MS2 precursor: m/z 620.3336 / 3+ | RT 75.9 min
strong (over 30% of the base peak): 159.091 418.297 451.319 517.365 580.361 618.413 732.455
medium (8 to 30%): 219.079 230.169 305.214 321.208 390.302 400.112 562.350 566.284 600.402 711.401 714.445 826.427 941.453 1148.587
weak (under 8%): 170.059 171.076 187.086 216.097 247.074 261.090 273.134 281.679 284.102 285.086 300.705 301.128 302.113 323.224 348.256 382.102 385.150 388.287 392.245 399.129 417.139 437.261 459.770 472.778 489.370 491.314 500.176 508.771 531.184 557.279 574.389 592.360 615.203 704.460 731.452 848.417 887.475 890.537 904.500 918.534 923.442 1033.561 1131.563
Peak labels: {"451.319": "y1", "580.361": "y2", "711.401": "y3", "826.427": "y4", "941.453": "y5", "574.389": "b3", "732.455": "b5", "918.534": "b6", "1033.561": "b7", "1148.587": "b8", "562.350": "y2-H2O", "281.679": "y2-H2O 2+", "923.442": "y5-H2O", "714.445": "b5-H2O", "704.460": "a5", "890.537": "a6", "219.079": "int. DM-CO", "247.074": "int. DM", "261.090": "int. ME", "302.113": "int. WD", "417.139": "int. WDD", "159.091": "imm. W", "305.214": "intact tag"}
Putative peptide: (+304.21)-GLVTGWDDMEK(+304.21)
Reliability: 0.95
Elemental formula: C70[13C]14H133N15[15N]4O25S
Mass error: -0.1 ppm
Intensity explained: 59%
Backbone bonds with an ion: 7 of 10
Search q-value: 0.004
Protein match: Actin-related protein T1 (ACTRT1, Q8TDG2)
Residues: 77-87
Neutral mass: 1857.979 Da
Order not fixed by the main ion series: G1-V3, T4-G5

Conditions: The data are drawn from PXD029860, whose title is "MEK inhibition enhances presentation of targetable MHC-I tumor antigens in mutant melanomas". Taxon: Homo sapiens. Experimental condition: strain: SK-MEL-28; material: melanoma cells. Peptides were produced with trypsin as the protease. How were the spectra acquired? On Orbitrap Exploris 480, using HCD.